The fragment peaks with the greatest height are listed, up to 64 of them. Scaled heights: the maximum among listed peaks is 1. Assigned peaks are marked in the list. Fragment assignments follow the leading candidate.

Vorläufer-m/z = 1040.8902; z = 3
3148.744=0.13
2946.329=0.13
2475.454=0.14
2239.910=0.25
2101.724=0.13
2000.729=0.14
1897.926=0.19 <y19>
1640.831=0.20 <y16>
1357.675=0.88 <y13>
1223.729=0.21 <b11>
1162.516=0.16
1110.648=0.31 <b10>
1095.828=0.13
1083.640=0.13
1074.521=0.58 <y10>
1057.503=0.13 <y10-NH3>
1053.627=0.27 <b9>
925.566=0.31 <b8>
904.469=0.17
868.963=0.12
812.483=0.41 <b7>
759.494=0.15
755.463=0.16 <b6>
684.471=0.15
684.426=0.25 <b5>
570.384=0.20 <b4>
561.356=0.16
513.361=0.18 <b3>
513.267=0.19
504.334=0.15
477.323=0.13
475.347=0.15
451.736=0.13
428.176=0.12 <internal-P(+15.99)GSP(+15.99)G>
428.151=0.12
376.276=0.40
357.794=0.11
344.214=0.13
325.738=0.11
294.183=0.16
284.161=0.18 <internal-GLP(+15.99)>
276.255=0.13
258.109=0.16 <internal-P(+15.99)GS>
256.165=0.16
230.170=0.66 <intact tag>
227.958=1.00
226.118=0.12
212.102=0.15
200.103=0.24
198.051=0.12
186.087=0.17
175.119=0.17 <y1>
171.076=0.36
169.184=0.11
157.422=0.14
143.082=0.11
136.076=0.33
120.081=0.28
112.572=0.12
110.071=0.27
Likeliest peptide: (+229.16)-GLLGNAGLQGLP(+15.99)GSP(+15.99)GIP(+15.99)GLP(+15.99)GMIGEIGER
Assignment confidence: 0.30
Next best: (+229.16)-GLLGNAGLQGLP(+15.99)GSP(+15.99)GIP(+15.99)GLPGM(+15.99)IGEIGER (prob. 0.05)

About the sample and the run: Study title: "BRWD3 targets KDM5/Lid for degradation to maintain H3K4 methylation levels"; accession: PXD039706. In terms of species, the sample is from Drosophila melanogaster. Sample details: material: embryos; time: 18-24 h after egg laying; extract: anti-HA immunoprecipitation; mixed conditions: BRWD3-HA IP and Oregon-R control IP, 3 replicates each. The digesting enzyme was trypsin. Instrument used: Orbitrap Fusion. Fragmentation used: HCD.